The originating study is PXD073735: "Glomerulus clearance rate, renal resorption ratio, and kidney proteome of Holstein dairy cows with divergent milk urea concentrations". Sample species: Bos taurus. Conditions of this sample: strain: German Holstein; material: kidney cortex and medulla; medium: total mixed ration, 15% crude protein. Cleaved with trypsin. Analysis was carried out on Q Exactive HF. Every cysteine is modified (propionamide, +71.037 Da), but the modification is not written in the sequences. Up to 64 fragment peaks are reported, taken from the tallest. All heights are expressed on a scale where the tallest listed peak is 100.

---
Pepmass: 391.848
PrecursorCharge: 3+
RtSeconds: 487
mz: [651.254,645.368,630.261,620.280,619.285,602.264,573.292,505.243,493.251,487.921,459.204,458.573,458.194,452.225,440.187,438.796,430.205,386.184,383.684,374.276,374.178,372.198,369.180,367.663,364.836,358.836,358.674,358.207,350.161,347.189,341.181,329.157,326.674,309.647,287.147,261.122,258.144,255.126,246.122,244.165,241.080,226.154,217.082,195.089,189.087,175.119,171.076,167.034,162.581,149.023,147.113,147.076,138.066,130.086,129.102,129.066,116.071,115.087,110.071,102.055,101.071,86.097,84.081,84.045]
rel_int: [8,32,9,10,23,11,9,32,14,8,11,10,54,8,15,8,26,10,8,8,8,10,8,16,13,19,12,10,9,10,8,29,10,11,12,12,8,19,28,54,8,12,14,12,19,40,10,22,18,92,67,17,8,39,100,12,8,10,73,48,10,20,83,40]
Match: GRDEPNM(ox)NPK, 99%
Explained intensity: 49%; Order not fixed by the main ion series: G1-D3
Peaks accounted for: 129.102: y1-H2O | 84.081: immonium K-NH3 | 147.113: y1 | 244.165: y2 | 458.194: b4 | 102.055: immonium E | 84.045: immonium E-H2O | 130.086: y1-NH3 | 505.243: y4 | 329.157: b3 | 430.205: a4 | 619.285: y5 | 440.187: b4-H2O | 358.674: y6++ | 226.154: y2-H2O | 602.264: y5-NH3 | 358.207: y3 | 326.674: y6-CH4SO++ | 350.161: y6-NH3++ | 341.181: y3-NH3